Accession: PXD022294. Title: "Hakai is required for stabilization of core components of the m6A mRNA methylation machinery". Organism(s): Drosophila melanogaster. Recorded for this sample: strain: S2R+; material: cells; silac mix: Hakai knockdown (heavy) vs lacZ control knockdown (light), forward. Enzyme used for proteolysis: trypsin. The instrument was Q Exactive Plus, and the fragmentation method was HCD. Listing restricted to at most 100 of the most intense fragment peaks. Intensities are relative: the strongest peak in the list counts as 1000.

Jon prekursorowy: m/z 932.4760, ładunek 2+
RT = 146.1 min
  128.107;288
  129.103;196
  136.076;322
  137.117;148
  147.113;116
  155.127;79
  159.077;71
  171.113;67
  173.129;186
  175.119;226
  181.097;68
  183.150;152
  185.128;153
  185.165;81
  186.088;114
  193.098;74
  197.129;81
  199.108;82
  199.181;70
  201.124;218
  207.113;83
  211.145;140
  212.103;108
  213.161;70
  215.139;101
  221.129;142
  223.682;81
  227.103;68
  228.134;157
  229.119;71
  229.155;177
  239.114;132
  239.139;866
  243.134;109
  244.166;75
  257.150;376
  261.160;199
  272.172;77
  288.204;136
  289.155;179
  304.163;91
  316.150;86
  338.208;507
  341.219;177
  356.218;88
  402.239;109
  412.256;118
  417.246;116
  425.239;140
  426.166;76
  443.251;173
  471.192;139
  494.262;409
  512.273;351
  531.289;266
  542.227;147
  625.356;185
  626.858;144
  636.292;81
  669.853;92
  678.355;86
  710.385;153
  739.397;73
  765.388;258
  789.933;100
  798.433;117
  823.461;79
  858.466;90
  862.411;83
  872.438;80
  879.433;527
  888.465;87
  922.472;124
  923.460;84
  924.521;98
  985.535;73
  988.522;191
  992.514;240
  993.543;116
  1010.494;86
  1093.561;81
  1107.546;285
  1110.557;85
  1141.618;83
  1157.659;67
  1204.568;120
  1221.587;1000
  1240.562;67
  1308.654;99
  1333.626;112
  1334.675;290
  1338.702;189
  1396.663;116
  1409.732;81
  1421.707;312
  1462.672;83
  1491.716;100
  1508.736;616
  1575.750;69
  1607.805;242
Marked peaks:
a1	128.11
internal TV-CO	173.13
y1	175.12
internal TV	201.12
internal LE-CO	215.14
internal IN	228.13
internal DI	229.12
a2	229.16
b2-H2O	239.14
internal LE	243.13
b2	257.15
y2	304.16
b3-H2O	338.21
b3	356.22
y3	417.25
b4-H2O	425.24
b4	443.25
b5-H2O	512.27
y4	531.29
b6-H2O	625.36
y5	678.36
b7-H2O	739.40
y6	765.39
y7-NH3	862.41
b8	872.44
y7	879.43
y8	992.51
y9	1107.55
y10-NH3	1204.57
y10	1221.59
y11	1334.68
y12	1421.71
y13-NH3	1491.72
y13	1508.74
y14	1607.81
Candidates:
1. [Acetyl]-ITVSSINDINSFNLER (confidence 80%)
2. another sequence or form (confidence 20%)
Neutral mass: 1862.937 Da